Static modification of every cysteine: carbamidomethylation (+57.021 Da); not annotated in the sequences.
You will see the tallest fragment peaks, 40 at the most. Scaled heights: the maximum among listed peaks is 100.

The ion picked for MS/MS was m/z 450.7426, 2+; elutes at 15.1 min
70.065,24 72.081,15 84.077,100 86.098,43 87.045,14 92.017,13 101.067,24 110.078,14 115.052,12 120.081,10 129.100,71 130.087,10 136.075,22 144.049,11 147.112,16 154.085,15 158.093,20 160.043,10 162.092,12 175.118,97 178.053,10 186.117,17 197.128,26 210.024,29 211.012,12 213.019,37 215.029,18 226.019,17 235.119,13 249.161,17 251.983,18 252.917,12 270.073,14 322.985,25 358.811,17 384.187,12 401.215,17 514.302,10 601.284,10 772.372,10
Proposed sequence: KEEIPER
Posterior probability: 99%
Lower-ranked matches: none
Chemical formula: C38H65N11O14
Calculated mass: 899.4712 Da
Matched intensity: 26%
Bond coverage: 4 of 6
From protein: Ectonucleotide pyrophosphatase/phosphodiesterase family member 5 (Enpp5, Q9EQG7)
Protein positions: 298-304
Residues whose order the peaks leave open: P5-E6
Ions assigned: 175.118 y1 | 401.215 y3 | 514.302 y4 | 772.372 y6 | 158.093 y1-NH3 | 384.187 y3-NH3 | 70.065 imm P | 86.098 imm L/I

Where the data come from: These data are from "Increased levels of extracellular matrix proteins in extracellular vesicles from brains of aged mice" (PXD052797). Sample: Mus musculus. Peptides were generated by digestion with trypsin. Source instrument: Q Exactive HF.